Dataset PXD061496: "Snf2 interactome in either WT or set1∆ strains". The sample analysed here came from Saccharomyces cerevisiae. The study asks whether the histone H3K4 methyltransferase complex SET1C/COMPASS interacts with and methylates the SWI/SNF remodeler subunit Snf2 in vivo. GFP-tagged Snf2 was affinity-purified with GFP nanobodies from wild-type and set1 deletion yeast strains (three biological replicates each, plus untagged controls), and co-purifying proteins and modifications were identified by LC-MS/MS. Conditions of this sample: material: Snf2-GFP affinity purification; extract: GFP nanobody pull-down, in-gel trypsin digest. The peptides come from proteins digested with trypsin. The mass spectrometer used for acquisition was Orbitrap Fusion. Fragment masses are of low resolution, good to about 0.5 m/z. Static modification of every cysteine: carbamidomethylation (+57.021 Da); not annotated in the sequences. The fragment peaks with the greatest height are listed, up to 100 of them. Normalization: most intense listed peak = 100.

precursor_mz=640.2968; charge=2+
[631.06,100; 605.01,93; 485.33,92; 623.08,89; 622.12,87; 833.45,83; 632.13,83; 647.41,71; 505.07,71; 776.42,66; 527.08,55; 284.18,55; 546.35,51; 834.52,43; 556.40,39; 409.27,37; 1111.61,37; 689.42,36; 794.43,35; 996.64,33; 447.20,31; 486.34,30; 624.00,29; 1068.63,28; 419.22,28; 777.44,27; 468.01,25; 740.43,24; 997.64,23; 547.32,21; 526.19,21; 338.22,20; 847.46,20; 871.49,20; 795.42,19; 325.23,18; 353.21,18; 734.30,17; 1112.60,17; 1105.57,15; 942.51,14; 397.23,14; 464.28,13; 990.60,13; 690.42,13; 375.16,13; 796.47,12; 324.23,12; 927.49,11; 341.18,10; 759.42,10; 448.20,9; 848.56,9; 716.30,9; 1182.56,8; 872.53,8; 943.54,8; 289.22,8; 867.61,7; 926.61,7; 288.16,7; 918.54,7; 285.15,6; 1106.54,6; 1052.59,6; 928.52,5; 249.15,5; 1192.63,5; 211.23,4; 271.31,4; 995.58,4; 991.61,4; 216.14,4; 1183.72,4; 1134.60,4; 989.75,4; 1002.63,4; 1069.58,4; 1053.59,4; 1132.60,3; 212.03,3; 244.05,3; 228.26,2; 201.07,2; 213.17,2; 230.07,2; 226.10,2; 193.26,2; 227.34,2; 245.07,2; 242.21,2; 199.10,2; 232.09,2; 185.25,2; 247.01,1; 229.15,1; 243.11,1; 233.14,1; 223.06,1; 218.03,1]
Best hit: PADYWTHAYR, confident
Modified residues: none
Elemental formula: C60H78N16O16
Monoisotopic mass: 1278.5782 Da
Precursor mass error: +0.7 ppm
Protein match: Transcription regulatory protein SNF6 (SNF6, P18888)
Residues: 225-234
Species: Saccharomyces cerevisiae
Neutral mass: 1278.579 Da
Ions assigned:
m/z 338.22: y2
m/z 409.27: y3
m/z 546.35: y4
m/z 647.41: y5
m/z 324.23: y5²⁺
m/z 833.45: y6
m/z 996.64: y7
m/z 1111.61: y8
m/z 556.40: y8²⁺
m/z 1182.56: y9
m/z 284.18: b3
m/z 447.20: b4
m/z 734.30: b6
m/z 871.49: b7
m/z 942.51: b8
m/z 1105.57: b9
m/z 716.30: b6-H2O
m/z 419.22: a4
m/z 631.06: parent-H2O²⁺
m/z 448.20: b4 13C
m/z 547.32: y4 13C
m/z 834.52: y6 13C
m/z 872.53: b7 13C
m/z 943.54: b8 13C
m/z 997.64: y7 13C
m/z 1106.54: b9 13C
m/z 1112.60: y8 13C
m/z 1183.72: y9 13C